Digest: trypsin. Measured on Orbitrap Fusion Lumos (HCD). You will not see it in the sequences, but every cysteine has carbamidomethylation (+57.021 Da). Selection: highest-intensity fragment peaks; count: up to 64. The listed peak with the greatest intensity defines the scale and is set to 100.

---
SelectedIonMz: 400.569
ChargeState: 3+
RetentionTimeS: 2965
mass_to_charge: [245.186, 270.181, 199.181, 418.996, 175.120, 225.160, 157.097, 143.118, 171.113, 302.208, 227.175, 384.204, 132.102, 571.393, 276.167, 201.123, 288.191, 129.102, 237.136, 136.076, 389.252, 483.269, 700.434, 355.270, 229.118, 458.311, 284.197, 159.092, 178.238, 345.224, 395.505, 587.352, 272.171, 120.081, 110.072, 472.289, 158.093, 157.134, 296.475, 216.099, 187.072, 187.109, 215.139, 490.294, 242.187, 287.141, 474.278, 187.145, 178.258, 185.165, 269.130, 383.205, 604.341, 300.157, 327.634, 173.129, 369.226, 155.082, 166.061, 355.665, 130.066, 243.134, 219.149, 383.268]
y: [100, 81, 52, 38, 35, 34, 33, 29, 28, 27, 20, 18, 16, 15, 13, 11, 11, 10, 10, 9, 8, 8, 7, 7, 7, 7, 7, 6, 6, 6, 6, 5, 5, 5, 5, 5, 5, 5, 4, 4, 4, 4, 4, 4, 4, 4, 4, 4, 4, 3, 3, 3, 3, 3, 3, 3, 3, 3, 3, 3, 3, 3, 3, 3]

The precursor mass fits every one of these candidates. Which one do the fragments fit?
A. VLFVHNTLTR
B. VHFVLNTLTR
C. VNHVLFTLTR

Option B.

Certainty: almost certain, 99%
Labelled peaks:
175.120,y(1)
276.167,y(2)
389.252,y(3)
490.294,y(4)
604.341,y(5)
237.136,b(2)
384.204,b(3)
483.269,b(4)
158.093,y(1)-NH3
472.289,y(4)-H2O
110.072,H immonium
120.081,F immonium